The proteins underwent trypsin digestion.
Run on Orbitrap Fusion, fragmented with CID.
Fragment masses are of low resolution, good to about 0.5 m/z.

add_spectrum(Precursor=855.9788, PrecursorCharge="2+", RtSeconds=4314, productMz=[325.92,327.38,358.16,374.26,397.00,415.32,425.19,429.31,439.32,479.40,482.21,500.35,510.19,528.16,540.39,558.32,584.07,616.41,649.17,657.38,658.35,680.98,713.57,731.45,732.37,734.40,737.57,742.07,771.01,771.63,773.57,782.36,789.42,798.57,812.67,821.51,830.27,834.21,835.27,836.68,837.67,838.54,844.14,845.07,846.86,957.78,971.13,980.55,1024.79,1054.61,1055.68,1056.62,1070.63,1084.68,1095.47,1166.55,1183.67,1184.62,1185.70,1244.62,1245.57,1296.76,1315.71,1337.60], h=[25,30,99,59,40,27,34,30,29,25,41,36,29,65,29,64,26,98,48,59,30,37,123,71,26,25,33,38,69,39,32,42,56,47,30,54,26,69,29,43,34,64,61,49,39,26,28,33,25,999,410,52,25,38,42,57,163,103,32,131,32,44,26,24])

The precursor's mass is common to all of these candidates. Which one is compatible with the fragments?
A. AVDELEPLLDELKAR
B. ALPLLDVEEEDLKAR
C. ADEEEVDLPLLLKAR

It's A: AVDELEPLLDELKAR.

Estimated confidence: 0.99
Assigned peaks: 374.26: y3; 415.32: b4; 500.35: a5; 510.19: b5-H2O; 616.41: y5; 657.38: b6; 658.35: b6 13C; 713.57: y12^2; 731.45: y6; 732.37: y6 13C; 980.55: b9; 1054.61: y9; 1055.68: y9 13C; 1095.47: b10; 1183.67: y10; 1184.62: y10 13C; 1296.76: y11; 1337.60: b12